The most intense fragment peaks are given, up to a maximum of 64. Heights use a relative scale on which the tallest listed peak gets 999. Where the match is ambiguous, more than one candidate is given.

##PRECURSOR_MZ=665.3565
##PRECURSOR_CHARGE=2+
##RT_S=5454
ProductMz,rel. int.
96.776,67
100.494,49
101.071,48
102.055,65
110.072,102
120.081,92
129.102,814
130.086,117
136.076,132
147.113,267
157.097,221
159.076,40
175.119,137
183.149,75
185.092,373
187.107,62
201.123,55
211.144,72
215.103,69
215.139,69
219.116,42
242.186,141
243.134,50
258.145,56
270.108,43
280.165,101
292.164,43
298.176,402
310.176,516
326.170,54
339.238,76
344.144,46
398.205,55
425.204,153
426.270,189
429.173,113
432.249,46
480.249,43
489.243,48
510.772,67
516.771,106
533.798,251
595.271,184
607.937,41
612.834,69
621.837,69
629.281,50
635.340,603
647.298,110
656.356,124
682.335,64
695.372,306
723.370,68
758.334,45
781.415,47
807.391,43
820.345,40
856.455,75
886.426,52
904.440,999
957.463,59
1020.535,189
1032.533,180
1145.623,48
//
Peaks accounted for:
904.440 → y8
129.102 → y1-H2O
635.340 → y5
310.176 → y2
298.176 → b3
185.092 → b2
695.372 → b7
147.113 → y1
157.097 → a2
426.270 → b4
1020.535 → b10
595.271 → PGDPID internal
1032.533 → y9
425.204 → y3
242.186 → IK internal
136.076 → imm Y
656.356 → parent-H2O 2+
130.086 → y1-NH3
516.771 → y9 2+
280.165 → b3-H2O
339.238 → PIK internal
183.149 → PI-CO internal
211.144 → PI internal
612.834 → y11-H2O 2+
621.837 → y11 2+
510.772 → b10 2+
398.205 → KPGD internal
326.170 → DPI internal
886.426 → y8-H2O
1145.623 → y10
270.108 → PGD internal
480.249 → PGDPI internal
292.164 → y2-H2O
807.391 → y7
Candidates: {"SPIKPGDPIDYK": 0.99}
Molecular formula: C61H96N14O19
Mass error: +0.6 ppm
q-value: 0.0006
Precursor neutral mass: 1328.698 Da
Peptide ends: one end was not made by the enzyme
Order not shown by the fragments: G6-D7, P8-I9

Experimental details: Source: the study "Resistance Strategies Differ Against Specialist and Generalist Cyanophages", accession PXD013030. Sample conditions: organism: Synechococcus; treatment: cyanophage infection. The sample was digested using trypsin. The instrument in this experiment was Q Exactive; ions were fragmented by HCD.